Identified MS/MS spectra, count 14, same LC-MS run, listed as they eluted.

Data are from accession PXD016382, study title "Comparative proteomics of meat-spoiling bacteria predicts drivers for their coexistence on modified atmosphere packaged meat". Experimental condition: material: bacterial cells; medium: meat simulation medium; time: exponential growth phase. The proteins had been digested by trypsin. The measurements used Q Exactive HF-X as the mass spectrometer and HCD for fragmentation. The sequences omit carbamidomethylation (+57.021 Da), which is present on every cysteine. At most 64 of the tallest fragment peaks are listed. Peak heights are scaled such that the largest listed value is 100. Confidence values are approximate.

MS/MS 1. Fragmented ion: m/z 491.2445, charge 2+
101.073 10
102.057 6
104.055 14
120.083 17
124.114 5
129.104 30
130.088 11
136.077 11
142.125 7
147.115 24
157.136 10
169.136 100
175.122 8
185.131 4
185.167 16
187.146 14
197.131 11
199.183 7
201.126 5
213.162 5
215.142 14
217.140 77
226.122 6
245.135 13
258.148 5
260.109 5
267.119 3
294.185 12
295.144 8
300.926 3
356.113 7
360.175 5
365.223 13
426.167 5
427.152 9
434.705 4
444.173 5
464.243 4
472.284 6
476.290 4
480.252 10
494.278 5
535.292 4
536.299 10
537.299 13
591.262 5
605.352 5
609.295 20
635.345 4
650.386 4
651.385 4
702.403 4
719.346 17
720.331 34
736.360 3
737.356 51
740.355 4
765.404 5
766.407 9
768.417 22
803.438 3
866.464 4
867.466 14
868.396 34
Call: LMQEDAFK
Conf.: secure
Elemental formula: C43H68N10O14S
Calculated monoisotopic mass: 980.4637 Da
Intensity explained: 50%
Cleavages seen: 7 of 7
From protein: L-lactate dehydrogenase (ldh, A0AAW9JV33)
Order not shown by the fragments: none
Ions assigned: {"y1 +K": 147.115, "y2 +F": 294.185, "y3 +A": 365.223, "y4 +D": 480.252, "y5 +E": 609.295, "y6 +Q": 737.356, "y7 +M": 868.396, "y7²⁺": 434.705, "b2 +LM": 245.135, "y1-H2O": 129.104, "y1-NH3": 130.088, "y6-H2O": 719.346, "y6-NH3": 720.331, "y6-H2O²⁺": 360.175, "a2": 217.140, "internal MQ": 260.109, "imm(Q)": 101.073, "imm(E)": 102.057, "imm(M)": 104.055, "imm(F)": 120.083}

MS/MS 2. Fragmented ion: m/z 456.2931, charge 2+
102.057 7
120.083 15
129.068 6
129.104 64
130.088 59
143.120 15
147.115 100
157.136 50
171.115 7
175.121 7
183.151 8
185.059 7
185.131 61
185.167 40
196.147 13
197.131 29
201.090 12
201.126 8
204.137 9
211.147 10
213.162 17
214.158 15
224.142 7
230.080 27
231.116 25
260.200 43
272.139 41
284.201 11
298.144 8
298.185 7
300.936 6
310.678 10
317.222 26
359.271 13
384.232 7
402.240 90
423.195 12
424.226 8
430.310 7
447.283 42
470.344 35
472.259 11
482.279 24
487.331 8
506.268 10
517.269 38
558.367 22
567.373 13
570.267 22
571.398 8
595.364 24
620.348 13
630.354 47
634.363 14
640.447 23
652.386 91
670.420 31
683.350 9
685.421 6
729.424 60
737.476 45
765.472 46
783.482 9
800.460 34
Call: RDPLLGLK
Conf.: secure
Elemental formula: C41H74N12O11
Calculated monoisotopic mass: 910.5600 Da
Intensity explained: 41%
Cleavages seen: 5 of 7
Order not shown by the fragments: R1-D2, P3-L4
Ions assigned: {"y1 +K": 147.115, "y2 +L": 260.200, "y3 +G": 317.222, "y4 +L": 430.310, "y6 +PL": 640.447, "b2 +RD": 272.139, "b4 +PL": 482.279, "b5 +L": 595.364, "b5²⁺": 298.185, "b6 +G": 652.386, "b7 +L": 765.472, "y1-H2O": 129.104, "y1-NH3": 130.088, "a5": 567.373, "a7": 737.476, "prec-H2O²⁺": 447.283}
Another precursor seems to contribute: LAVIDPTGK (2+), giving b2 185.131, y2 204.137, b3 284.201, y4 402.240, y5 517.269, y6 630.354, y7 729.424, y8 800.460

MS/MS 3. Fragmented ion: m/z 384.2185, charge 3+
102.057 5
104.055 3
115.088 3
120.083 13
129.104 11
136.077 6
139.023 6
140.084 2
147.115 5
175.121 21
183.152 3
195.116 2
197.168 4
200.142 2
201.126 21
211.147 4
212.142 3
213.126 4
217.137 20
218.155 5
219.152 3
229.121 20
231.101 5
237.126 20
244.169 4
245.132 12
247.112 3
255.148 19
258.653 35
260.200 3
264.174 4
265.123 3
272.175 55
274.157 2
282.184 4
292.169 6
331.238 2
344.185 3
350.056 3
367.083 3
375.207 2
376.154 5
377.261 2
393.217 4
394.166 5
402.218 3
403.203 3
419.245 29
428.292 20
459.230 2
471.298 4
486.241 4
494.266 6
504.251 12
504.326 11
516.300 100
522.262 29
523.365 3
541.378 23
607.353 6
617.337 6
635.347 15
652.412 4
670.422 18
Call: KYTELPFPR
Conf.: secure
Elemental formula: C55H83N13O14
Calculated monoisotopic mass: 1149.6182 Da
Intensity explained: 69%
Cleavages seen: 7 of 8
Order not shown by the fragments: K1-Y2
Ions assigned: {"y1 +R": 175.121, "y2 +P": 272.175, "y3 +F": 419.245, "y4 +P": 516.300, "y4²⁺": 258.653, "b2 +KY": 292.169, "b3 +T": 393.217, "b4 +E": 522.262, "b5 +L": 635.347, "y2-NH3": 255.148, "y3-NH3": 402.218, "b2-H2O": 274.157, "b3-H2O": 375.207, "b4-H2O": 504.251, "b5-H2O": 617.337, "a2": 264.174, "a4": 494.266, "a5": 607.353, "internal LP-CO": 183.152, "internal LP": 211.147, "internal PF-CO": 217.137, "internal TE": 231.101, "internal YT-CO": 237.126, "internal PF": 245.132, "internal YT-H2O": 247.112, "internal YT": 265.123, "internal TEL": 344.185, "internal YTE-H2O": 376.154, "internal YTE": 394.166, "imm(E)": 102.057, "imm(F)": 120.083, "imm(Y)": 136.077}

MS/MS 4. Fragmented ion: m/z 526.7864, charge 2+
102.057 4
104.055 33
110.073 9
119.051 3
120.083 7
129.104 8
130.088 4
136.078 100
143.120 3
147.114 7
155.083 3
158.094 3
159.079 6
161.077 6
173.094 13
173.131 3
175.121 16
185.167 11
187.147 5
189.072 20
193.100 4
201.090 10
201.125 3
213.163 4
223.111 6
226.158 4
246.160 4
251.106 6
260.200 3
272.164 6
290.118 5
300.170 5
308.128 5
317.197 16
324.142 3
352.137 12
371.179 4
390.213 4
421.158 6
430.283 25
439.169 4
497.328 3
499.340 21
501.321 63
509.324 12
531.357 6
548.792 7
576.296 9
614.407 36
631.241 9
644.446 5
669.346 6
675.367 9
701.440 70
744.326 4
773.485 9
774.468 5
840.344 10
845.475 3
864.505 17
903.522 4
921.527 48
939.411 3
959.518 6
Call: MGYSLAIAAR
Conf.: secure
Elemental formula: C46H77N13O13S
Calculated monoisotopic mass: 1051.5485 Da
Intensity explained: 68%
Cleavages seen: 9 of 9
From protein: Coenzyme A biosynthesis bifunctional protein CoaBC (coaBC, A0AAW9JXM5)
Order not shown by the fragments: none
Ions assigned: {"y1 +R": 175.121, "y2 +A": 246.160, "y3 +A": 317.197, "y4 +I": 430.283, "y5 +A": 501.321, "y6 +L": 614.407, "y7 +S": 701.440, "y8 +Y": 864.505, "y9 +G": 921.527, "b2 +MG": 189.072, "b3 +Y": 352.137, "b4 +S": 439.169, "y1-NH3": 158.094, "y3-NH3": 300.170, "y9-H2O": 903.522, "b4-H2O": 421.158, "a2": 161.077, "a3": 324.142, "internal SL-CO": 173.131, "internal SL": 201.125, "internal YS-CO": 223.111, "internal YS": 251.106, "internal SLA": 272.164, "internal GYS-H2O": 290.118, "internal GYS": 308.128, "imm(M)": 104.055, "imm(Y)": 136.078}

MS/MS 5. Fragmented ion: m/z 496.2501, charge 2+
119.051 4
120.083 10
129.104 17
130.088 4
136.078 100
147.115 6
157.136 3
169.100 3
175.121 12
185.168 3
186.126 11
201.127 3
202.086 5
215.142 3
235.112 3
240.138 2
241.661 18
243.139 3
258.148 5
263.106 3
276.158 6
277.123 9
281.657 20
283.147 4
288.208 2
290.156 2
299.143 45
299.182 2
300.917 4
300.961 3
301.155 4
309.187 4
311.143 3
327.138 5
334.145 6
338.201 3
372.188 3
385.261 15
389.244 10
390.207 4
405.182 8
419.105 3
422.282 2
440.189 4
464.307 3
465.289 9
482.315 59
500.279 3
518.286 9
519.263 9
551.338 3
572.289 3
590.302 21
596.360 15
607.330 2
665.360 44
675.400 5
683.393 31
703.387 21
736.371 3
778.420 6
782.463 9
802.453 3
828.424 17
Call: YYFELEK
Conf.: secure
Elemental formula: C49H66N8O14
Calculated monoisotopic mass: 990.4698 Da
Intensity explained: 44%
Cleavages seen: 6 of 6
From protein: Toxic anion resistance protein (RAK27_13155, A0AAW9JS43)
Order not shown by the fragments: none
Ions assigned: {"y1 +K": 147.115, "y2 +E": 276.158, "y3 +L": 389.244, "y4 +E": 518.286, "y5 +F": 665.360, "y6 +Y": 828.424, "b2 +YY": 327.138, "y1-H2O": 129.104, "y1-NH3": 130.088, "y2-H2O": 258.148, "y4-H2O": 500.279, "a2": 299.143, "internal FEL": 390.207, "internal YFE": 440.189, "imm(F)": 120.083, "imm(Y)": 136.078}
Another precursor seems to contribute: GKDFAAIVSNPPIR (3+), giving y1 175.121, b2 186.126, y2 288.208, b3 301.155, y3 385.261, y4 482.315, b5 519.263, b6 590.302, y5 596.360, y6 683.393, b7 703.387, y7 782.463, b8 802.453

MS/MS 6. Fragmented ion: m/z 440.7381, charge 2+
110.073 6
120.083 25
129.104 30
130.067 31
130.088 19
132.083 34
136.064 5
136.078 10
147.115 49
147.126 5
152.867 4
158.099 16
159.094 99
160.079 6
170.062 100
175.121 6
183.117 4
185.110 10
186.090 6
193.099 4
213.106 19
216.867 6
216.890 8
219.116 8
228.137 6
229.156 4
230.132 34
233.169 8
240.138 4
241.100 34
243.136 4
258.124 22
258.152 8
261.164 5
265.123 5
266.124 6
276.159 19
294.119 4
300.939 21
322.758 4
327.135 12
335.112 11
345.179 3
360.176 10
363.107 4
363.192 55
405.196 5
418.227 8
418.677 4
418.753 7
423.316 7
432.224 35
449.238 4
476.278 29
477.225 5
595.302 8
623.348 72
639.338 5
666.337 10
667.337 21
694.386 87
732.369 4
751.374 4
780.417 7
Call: WAFISEK
Conf.: secure
Elemental formula: C43H61N9O11
Calculated monoisotopic mass: 879.4491 Da
Intensity explained: 54%
Cleavages seen: 6 of 6
From protein: PadR family transcriptional regulator (RAK27_07145, A0AAW9JPP5)
Order not shown by the fragments: none
Ions assigned: {"y1 +K": 147.115, "y2 +E": 276.159, "y3 +S": 363.192, "y4 +I": 476.278, "y5 +F": 623.348, "y6 +A": 694.386, "b2 +WA": 258.124, "b3 +F": 405.196, "y1-H2O": 129.104, "y1-NH3": 130.088, "y3-H2O": 345.179, "a2": 230.132, "prec-NH3²⁺": 432.224, "internal AF": 219.116, "internal FI-CO": 233.169, "internal FI": 261.164, "imm(F)": 120.083, "imm(W)": 159.094}

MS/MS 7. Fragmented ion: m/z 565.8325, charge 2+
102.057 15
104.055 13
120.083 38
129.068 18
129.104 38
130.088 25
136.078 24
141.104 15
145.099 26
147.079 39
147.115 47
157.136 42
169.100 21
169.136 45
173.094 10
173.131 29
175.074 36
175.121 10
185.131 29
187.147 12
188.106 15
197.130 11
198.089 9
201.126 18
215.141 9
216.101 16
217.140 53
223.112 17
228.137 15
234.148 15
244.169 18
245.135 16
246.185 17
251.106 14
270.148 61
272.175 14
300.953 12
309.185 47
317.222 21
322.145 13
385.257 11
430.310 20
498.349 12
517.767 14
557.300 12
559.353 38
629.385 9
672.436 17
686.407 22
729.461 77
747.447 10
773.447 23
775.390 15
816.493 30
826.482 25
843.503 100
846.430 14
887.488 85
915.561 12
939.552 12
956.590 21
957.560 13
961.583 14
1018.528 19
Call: SSLNGLELAVK
Conf.: secure
Elemental formula: C49H87N13O17
Calculated monoisotopic mass: 1129.6343 Da
Intensity explained: 38%
Cleavages seen: 9 of 10
From protein: Replication-associated recombination protein A (RAK27_16415, A0AAW9JXB9)
Order not shown by the fragments: none
Ions assigned: {"y1 +K": 147.115, "y2 +V": 246.185, "y3 +A": 317.222, "y4 +L": 430.310, "y5 +E": 559.353, "y6 +L": 672.436, "y7 +G": 729.461, "y8 +N": 843.503, "y9 +L": 956.590, "b2 +SS": 175.074, "y1-H2O": 129.104, "y1-NH3": 130.088, "y8-NH3": 826.482, "b3-H2O": 270.148, "a2": 147.079, "imm(E)": 102.057}

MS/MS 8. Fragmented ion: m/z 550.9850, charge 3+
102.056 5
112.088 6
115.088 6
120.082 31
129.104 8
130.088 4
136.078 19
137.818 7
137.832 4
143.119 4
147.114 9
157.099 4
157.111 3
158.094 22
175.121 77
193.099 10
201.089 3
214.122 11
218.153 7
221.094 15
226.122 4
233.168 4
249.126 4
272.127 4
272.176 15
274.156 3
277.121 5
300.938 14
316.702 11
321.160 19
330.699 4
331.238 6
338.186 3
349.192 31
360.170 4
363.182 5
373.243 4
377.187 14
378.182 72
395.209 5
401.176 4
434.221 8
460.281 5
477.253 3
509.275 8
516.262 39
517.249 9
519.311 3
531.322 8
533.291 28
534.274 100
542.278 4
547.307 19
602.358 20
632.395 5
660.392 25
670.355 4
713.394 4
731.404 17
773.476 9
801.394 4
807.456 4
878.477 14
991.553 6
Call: IPQHAILFEAAEIAK
Conf.: secure
Elemental formula: C77H123N19O21
Calculated monoisotopic mass: 1649.9141 Da
Intensity explained: 27%
Cleavages seen: 10 of 14
Order not shown by the fragments: I1-A5
Ions assigned: {"y1 +K": 147.114, "y2 +A": 218.153, "y3 +I": 331.238, "y4 +E": 460.281, "y5 +A": 531.322, "y6 +A": 602.358, "y7 +E": 731.404, "y8 +F": 878.477, "y9 +L": 991.553, "b5": 547.307, "b5²⁺": 274.156, "b6 +I": 660.392, "b6²⁺": 330.699, "b7 +L": 773.476, "y1-H2O": 129.104, "y1-NH3": 130.088, "y7-H2O": 713.394, "a5": 519.311, "a6": 632.395, "internal EAA": 272.127, "internal PQH": 363.182, "internal PQHA": 434.221, "imm(E)": 102.056, "imm(F)": 120.082}

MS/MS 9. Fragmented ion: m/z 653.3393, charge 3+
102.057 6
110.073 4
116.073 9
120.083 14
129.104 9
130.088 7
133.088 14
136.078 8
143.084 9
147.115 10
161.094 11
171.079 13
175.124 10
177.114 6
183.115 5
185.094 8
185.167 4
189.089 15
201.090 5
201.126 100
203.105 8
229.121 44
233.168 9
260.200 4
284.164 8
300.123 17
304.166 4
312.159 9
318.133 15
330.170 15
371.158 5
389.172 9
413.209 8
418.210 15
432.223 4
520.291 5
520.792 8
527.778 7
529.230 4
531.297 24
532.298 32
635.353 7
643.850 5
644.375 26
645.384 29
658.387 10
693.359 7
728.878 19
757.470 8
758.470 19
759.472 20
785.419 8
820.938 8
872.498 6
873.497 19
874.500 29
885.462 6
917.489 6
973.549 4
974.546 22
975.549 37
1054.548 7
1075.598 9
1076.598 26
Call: STEAIASLMHMQPETALK
Conf.: secure
Elemental formula: C83H140N22O28S2
Calculated monoisotopic mass: 1956.9649 Da
Intensity explained: 24%
Cleavages seen: 10 of 17
From protein: Heavy metal translocating P-type ATPase (RAK27_01785, A0AAW9K223)
Order not shown by the fragments: S1-T2, S7-M9, M11-Q12, P13-A16
Ions assigned: {"y1 +K": 147.115, "y2 +L": 260.200, "y6": 658.387, "y8 +MQ": 917.489, "y9 +H": 1054.548, "y9²⁺": 527.778, "y12²⁺ +SLM": 693.359, "y13²⁺ +A": 728.878, "y14²⁺ +I": 785.419, "y15²⁺ +A": 820.938, "y16²⁺ +E": 885.462, "b2 +ST": 189.089, "b3 +E": 318.133, "b4 +A": 389.172, "y1-H2O": 129.104, "y1-NH3": 130.088, "b2-H2O": 171.079, "b3-H2O": 300.123, "b4-H2O": 371.158, "a2": 161.094, "imm(E)": 102.057, "imm(H)": 110.073}
Another precursor seems to contribute: DLTTDLIINER (2+), giving b2 229.121, y2 304.166, b3 330.170, y3 418.210, y4 531.297, y6 757.470, y7 872.498, y8 973.549

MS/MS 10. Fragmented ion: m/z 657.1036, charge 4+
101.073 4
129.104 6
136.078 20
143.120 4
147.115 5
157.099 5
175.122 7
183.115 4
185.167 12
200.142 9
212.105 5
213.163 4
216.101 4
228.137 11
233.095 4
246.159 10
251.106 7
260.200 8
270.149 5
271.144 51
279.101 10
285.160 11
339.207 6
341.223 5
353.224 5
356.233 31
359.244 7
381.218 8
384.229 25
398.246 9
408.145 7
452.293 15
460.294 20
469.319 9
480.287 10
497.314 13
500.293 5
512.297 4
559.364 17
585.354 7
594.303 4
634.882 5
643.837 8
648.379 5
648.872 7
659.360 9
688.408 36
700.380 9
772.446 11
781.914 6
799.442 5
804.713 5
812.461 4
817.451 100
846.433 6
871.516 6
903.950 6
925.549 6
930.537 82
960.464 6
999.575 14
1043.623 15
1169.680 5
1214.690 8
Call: NPDLADKDTTASQVGIGAVIFHDLK
Conf.: probable
Elemental formula: C115H185N31O39
Calculated monoisotopic mass: 2624.3446 Da
Intensity explained: 11%
Cleavages seen: 10 of 24
From protein: Arginine--tRNA ligase (argS, A0AAW9K761)
Order not shown by the fragments: N1-P2, D3-Q13, G15-I16, G17-A18, H22-D23
Ions assigned: {"y1 +K": 147.115, "y2 +L": 260.200, "y4 +HD": 512.297, "y5 +F": 659.360, "y6 +I": 772.446, "y7 +V": 871.516, "y9 +GA": 999.575, "y9²⁺": 500.293, "y11 +GI": 1169.680, "y12²⁺ +V": 634.882, "b2 +NP": 212.105, "y1-H2O": 129.104, "imm(Q)": 101.073}
Another precursor seems to contribute: VGNLLEEVTIAR (2+), giving b2 157.099, y1 175.122, y2 246.159, b3 271.144, y3 359.244, b4 384.229, y4 460.294, b5 497.314, y5 559.364, y6 688.408, y7 817.451, y8 930.537, y9 1043.623, y11 1214.690

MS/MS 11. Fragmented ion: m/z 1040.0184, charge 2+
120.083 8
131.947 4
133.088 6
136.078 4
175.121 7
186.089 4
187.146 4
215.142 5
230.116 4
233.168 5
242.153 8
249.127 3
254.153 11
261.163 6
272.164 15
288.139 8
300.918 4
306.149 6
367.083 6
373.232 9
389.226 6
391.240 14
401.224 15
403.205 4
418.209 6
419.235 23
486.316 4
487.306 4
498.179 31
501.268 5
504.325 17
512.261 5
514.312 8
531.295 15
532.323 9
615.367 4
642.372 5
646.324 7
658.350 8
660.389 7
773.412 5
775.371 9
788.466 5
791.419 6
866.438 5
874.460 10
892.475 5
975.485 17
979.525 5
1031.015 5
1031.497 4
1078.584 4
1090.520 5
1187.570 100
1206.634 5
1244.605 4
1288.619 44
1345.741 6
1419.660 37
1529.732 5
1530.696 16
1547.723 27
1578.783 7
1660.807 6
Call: LGTFIQMTPDSIEDLNER
Conf.: secure
Elemental formula: C89H143N23O32S
Calculated monoisotopic mass: 2077.9990 Da
Intensity explained: 74%
Cleavages seen: 13 of 17
From protein: Penicillin-binding protein 2 (RAK27_06290, A0AAW9K055)
Order not shown by the fragments: L1-T3, S11-I12, N16-E17
Ions assigned: {"y1 +R": 175.121, "y3 +NE": 418.209, "y4 +L": 531.295, "y5 +D": 646.324, "y6 +E": 775.371, "y8 +SI": 975.485, "y9 +D": 1090.520, "y10 +P": 1187.570, "y11 +T": 1288.619, "y12 +M": 1419.660, "y13 +Q": 1547.723, "y14 +I": 1660.807, "b3 +LGT": 272.164, "b4 +F": 419.235, "b5 +I": 532.323, "b7 +QM": 791.419, "b8 +T": 892.475, "y13-NH3": 1530.696, "b3-H2O": 254.153, "b4-H2O": 401.224, "b5-H2O": 514.312, "b6-H2O": 642.372, "b7-H2O": 773.412, "b8-H2O": 874.460, "a4": 391.240, "a5": 504.325, "prec-H2O²⁺": 1031.015, "internal FI-CO": 233.168, "internal IQ": 242.153, "internal TF": 249.127, "internal FI": 261.163, "internal GTF-H2O": 288.139, "internal GTF": 306.149, "internal FIQ": 389.226, "imm(F)": 120.083}

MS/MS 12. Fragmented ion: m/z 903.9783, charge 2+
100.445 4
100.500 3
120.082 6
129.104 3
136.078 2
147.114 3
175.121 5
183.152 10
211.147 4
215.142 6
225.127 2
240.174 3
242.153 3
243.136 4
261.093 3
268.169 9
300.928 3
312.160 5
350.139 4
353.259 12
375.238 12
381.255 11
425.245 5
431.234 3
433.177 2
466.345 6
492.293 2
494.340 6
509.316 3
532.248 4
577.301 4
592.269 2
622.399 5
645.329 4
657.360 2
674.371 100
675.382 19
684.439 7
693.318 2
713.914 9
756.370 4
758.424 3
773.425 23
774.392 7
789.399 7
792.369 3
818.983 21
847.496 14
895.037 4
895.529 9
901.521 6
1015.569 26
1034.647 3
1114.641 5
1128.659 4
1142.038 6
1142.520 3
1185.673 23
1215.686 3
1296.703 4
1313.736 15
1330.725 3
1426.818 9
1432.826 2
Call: ELSFDTVIIDPPSFAR
Conf.: secure
Elemental formula: C83H127N19O26
Calculated monoisotopic mass: 1805.9200 Da
Intensity explained: 35%
Cleavages seen: 8 of 15
From protein: Class I SAM-dependent rRNA methyltransferase (RAK27_01130, A0AAW9JY28)
Order not shown by the fragments: E1-L2, S3-F4, P11-A15
Ions assigned: {"y1 +R": 175.121, "y6": 674.371, "y7 +D": 789.399, "y9 +II": 1015.569, "y10 +V": 1114.641, "y11 +T": 1215.686, "y12 +D": 1330.725, "b2 +EL": 243.136, "b5 +SFD": 592.269, "b6 +T": 693.318, "b2-H2O": 225.127, "b3-H2O": 312.160, "a2": 215.142, "internal SFD": 350.139, "imm(F)": 120.082}

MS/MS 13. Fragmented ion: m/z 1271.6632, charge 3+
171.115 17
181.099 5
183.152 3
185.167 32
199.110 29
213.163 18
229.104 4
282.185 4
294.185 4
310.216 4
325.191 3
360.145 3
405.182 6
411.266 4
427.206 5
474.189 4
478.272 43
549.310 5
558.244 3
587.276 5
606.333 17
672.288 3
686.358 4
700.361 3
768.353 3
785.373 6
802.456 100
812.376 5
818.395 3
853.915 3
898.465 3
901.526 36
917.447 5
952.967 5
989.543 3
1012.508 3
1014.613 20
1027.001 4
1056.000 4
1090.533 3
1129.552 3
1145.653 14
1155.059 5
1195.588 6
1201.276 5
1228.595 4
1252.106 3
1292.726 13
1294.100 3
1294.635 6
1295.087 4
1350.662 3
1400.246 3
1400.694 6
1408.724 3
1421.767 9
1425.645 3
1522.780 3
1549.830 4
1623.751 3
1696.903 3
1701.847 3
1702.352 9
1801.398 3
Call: VLPTPMMNIINGGSHSDAPIAFQEFMIVPVGAPSFK
Conf.: probable
Elemental formula: C174H270N42O48S3
Calculated monoisotopic mass: 3811.9140 Da
Intensity explained: 78%
Cleavages seen: 17 of 35
From protein: Enolase (eno, A0AAW9JYH5)
Order not shown by the fragments: V1-L2, P5-I9, I10-A18, P19-A21, P29-V30, P33-S34, F35-K36
Ions assigned: {"y2 +FK": 294.185, "y4 +PS": 478.272, "y5 +A": 549.310, "y6 +G": 606.333, "y8 +PV": 802.456, "y9 +V": 901.526, "y10 +I": 1014.613, "y11 +M": 1145.653, "y12 +F": 1292.726, "y13 +E": 1421.767, "y14 +Q": 1549.830, "y15 +F": 1696.903, "y18²⁺ +PIA": 989.543, "y27²⁺": 1408.724, "y32²⁺": 1701.847, "b2 +VL": 213.163, "b3 +P": 310.216, "b4 +T": 411.266, "a2": 185.167, "internal PT-CO": 171.115, "internal PT-H2O": 181.099, "internal PT": 199.110, "internal PM": 229.104, "internal API": 282.185, "internal PVGA": 325.191, "internal PMM": 360.145, "internal FQE": 405.182, "internal PTPM": 427.206, "internal PMMN": 474.189, "internal PMMNI": 587.276, "internal PIAFQE": 686.358, "internal PMMNII": 700.361, "y32²⁺+i": 1702.352}

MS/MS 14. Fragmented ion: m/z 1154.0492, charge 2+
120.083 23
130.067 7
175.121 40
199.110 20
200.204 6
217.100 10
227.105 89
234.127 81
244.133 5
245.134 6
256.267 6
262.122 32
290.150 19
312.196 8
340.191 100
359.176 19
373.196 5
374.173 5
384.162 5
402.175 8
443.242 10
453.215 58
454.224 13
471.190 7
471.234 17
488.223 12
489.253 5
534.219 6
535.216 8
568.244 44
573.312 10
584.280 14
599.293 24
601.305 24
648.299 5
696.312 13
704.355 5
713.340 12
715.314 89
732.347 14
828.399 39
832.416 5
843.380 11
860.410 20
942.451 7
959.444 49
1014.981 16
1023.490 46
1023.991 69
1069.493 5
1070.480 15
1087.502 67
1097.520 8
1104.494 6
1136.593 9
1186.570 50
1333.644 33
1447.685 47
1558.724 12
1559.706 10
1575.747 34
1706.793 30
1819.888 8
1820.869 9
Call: NFPELMQNFVQMIFDYDR
Conf.: secure
Elemental formula: C105H151N25O30S2
Calculated monoisotopic mass: 2306.0500 Da
Intensity explained: 90%
Cleavages seen: 16 of 17
From protein: ATP synthase subunit delta (atpH, A0AAW9K4M0)
Order not shown by the fragments: N1-F2
Ions assigned: {"y1 +R": 175.121, "y2 +D": 290.150, "y3 +Y": 453.215, "y4 +D": 568.244, "y5 +F": 715.314, "y6 +I": 828.399, "y7 +M": 959.444, "y8 +Q": 1087.502, "y9 +V": 1186.570, "y10 +F": 1333.644, "y11 +N": 1447.685, "y12 +Q": 1575.747, "y13 +M": 1706.793, "y14 +L": 1819.888, "y16²⁺ +PE": 1023.490, "b2 +NF": 262.122, "b3 +P": 359.176, "b4 +E": 488.223, "b5 +L": 601.305, "b6 +M": 732.347, "b7 +Q": 860.410, "y8-H2O": 1069.493, "y8-NH3": 1070.480, "y12-NH3": 1558.724, "y16-NH3²⁺": 1014.981, "b4-NH3": 471.190, "b5-NH3": 584.280, "b7-NH3": 843.380, "b9-NH3": 1104.494, "a2": 234.127, "a5": 573.312, "a6": 704.355, "a7": 832.416, "internal PE-CO": 199.110, "internal PE": 227.105, "internal LM": 245.134, "internal PEL": 340.191, "internal LMQ": 373.196, "internal FPE": 374.173, "internal PELM": 471.234, "internal QNFV": 489.253, "internal PELMQ": 599.293, "internal PELMQN": 713.340, "imm(F)": 120.083, "y16²⁺+i": 1023.991}